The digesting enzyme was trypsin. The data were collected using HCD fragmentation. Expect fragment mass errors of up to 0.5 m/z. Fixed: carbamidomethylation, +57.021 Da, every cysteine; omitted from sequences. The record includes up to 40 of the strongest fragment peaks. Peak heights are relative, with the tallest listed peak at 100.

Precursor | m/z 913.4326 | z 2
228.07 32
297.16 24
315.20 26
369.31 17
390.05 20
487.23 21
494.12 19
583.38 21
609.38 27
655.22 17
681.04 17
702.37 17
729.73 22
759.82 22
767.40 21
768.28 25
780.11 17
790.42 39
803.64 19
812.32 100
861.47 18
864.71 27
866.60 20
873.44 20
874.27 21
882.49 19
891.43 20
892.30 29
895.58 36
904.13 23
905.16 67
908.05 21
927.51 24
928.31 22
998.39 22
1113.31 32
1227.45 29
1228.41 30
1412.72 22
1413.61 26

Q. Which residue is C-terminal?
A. Residue: arginine (R).

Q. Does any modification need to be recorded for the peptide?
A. None to report.

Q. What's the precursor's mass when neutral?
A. Take the m/z, subtract 1.00728, multiply what remains by 2, and you get 1824.851 Da.

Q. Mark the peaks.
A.
228.07 b2
297.16 b3-H2O
315.20 b3
390.05 y3
767.40 y6
882.49 b9-NH3
927.51 y7
998.39 y8
1113.31 y9
1227.45 y10
1412.72 y12

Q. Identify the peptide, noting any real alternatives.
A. INSVNANDACYTINTR
Match probability: 99%
Other possibilities: none found

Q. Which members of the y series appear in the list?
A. y3, y6, y7, y8, y9, y10 and y12.